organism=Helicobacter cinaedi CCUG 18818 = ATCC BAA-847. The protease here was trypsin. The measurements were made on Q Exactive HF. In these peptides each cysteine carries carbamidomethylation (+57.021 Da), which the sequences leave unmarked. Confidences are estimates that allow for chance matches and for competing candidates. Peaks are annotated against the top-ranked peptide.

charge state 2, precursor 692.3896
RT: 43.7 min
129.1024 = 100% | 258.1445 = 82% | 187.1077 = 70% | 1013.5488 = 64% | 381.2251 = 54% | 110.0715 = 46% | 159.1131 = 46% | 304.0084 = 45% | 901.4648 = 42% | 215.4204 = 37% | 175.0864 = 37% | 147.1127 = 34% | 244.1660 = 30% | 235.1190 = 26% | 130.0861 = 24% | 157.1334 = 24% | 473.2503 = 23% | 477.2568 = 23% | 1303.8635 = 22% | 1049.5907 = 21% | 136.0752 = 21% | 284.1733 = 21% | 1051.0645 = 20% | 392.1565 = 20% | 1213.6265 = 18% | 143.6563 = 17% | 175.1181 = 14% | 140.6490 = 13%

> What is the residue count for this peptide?
Length: 12 residues.

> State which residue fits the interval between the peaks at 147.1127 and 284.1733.
Here the gap is 137.0606, a match for histidine (H) with its residue mass of 137.0589.

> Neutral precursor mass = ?
Evaluating 2 × (m/z − 1.00728) gives 1382.765 Da.

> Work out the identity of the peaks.
147.1127 (y1 +K) | 284.1733 (y2 +H) | 381.2251 (y3 +P) | 1013.5488 (y8) | 187.1077 (b2 +SV) | 258.1445 (b3 +A) | 129.1024 (y1-H2O) | 130.0861 (y1-NH3) | 159.1131 (a2) | 235.1190 (int PH) | 392.1565 (int YNN) | 110.0715 (immonium H) | 136.0752 (immonium Y)

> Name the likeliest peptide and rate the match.
* SVAIYNNLKPHK (prob. 0.99)

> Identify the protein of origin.
UDP-N-acetylmuramate--L-alanine ligase (murC, A0AAI8MPB9), residues 324 to 335.

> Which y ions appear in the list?
y1, y2, y3 and y8.

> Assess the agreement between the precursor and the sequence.
Referenced to the computed m/z of 692.3908, the error is -1.7 ppm.